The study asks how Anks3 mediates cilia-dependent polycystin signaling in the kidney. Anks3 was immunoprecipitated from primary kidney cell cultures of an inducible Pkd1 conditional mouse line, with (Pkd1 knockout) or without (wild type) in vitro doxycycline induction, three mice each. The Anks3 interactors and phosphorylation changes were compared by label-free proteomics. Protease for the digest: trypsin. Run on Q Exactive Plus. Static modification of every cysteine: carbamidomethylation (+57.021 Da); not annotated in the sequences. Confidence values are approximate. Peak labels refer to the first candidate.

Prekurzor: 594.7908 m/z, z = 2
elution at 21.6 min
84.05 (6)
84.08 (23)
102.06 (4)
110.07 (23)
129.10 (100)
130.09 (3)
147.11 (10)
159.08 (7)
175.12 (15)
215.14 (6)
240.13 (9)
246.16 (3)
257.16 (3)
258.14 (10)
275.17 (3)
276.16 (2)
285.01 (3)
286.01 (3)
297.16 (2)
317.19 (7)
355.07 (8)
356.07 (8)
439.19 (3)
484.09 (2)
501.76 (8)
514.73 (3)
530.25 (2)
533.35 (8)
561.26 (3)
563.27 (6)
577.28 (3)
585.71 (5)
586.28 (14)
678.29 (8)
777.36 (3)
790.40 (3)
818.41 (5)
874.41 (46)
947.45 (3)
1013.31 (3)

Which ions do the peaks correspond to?
147.11,y1
276.16,y2
563.27,y5
678.29,y6
777.36,y7
874.41,y8
501.76,y9^2+
129.10,y1-H2O
130.09,y1-NH3
258.14,y2-H2O
297.16,b3-H2O
159.08,a2
586.28,p-NH3^2+
84.05,imm(E-H2O)
84.08,imm(K-NH3)
102.06,imm(E)

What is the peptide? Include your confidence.
1. GEKPVDASEEK (high)